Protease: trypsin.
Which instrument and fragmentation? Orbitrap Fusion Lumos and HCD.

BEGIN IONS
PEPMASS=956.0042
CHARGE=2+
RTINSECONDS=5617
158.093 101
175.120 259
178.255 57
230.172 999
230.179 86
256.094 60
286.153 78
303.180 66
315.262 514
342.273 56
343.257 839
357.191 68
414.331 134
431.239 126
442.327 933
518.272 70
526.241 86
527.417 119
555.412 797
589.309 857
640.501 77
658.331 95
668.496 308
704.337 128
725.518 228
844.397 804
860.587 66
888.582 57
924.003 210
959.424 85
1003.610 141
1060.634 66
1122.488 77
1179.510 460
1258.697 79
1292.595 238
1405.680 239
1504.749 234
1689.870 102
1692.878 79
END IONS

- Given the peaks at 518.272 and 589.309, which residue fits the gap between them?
  A residue mass of 71.037, that of alanine (A), matches the observed gap of 71.037.

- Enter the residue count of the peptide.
  16 residues in total.

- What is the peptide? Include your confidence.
  [TMT6plex]-IVLIGYDGM[Oxidation]DASQGAR [0.99]

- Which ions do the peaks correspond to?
  y1 (175.120), y3 (303.180), y4 (431.239), y5 (518.272), y6 (589.309), y7 (704.337), b1 (343.257), b2 (442.327), b3 (555.412), b4 (668.496), b5 (725.518), b6 (888.582), b7 (1003.610), b8 (1060.634), y1-NH3 (158.093), y3-NH3 (286.153), y9-CH4SO (844.397), y10-CH4SO (959.424), y11-CH4SO (1122.488), y12-CH4SO (1179.510), y13-CH4SO (1292.595), y14-CH4SO (1405.680), y15-CH4SO (1504.749), b10-CH4SO (1258.697), a1 (315.262), a2 (414.331), a3 (527.417), a4 (640.501), a6 (860.587), precursor-CH4SO 2+ (924.003), whole tag (230.172)

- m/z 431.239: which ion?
  m/z 431.239, ion y4, the last 4 residues (QGAR), charge 1+.